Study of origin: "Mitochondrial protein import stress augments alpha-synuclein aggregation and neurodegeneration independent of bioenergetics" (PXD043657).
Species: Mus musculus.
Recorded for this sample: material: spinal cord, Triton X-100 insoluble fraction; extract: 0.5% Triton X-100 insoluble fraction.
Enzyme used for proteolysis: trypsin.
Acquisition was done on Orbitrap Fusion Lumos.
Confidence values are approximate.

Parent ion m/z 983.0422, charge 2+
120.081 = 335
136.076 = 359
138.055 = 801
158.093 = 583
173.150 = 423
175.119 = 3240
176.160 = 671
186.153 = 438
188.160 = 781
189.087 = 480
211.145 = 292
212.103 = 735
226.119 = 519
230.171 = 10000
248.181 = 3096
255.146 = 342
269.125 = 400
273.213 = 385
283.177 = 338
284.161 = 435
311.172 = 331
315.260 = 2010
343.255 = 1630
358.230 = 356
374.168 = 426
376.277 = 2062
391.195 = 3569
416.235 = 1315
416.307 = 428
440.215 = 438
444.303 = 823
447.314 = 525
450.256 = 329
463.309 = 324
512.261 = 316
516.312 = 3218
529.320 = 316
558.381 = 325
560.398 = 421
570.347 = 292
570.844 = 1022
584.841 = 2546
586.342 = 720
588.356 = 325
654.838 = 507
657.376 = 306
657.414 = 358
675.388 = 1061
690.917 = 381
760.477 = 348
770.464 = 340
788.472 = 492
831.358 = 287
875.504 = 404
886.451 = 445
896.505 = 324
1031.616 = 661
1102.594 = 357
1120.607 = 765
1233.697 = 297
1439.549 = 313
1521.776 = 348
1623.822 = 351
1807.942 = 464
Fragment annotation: 158.09 is y1-NH3; 175.12 is y1; 230.17 is tag ion; 315.26 is a1; 343.26 is b1; 374.17 is y3-NH3; 391.20 is y3; 416.31 is a2; 444.30 is b2; 570.35 is b4-H2O; 588.36 is b4; 657.38 is b5-H2O; 675.39 is b5; 760.48 is a6; 770.46 is b6-H2O; 788.47 is b6; 875.50 is b7; 1102.59 is b10-H2O; 1120.61 is b10; 1233.70 is b11; 1521.78 is y15
Suggested sequence: [TMT6plex]-LTSGSLSTSGILLDSER - very strong, 99%
Formula: C80[13C]4H146N21[15N]O31; Error: +3.5 ppm; Matched intensity: 49%; Backbone bonds with an ion: 10 of 16; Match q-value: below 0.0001; Protein: DENN domain-containing protein 5A (Dennd5a, Q6PAL8); Residues: 832-848; Organism: Mus musculus; Observed mass: 1964.070 Da; Residues the ladder does not order: S3-G4, T8-G10, L12-D14, S15-E16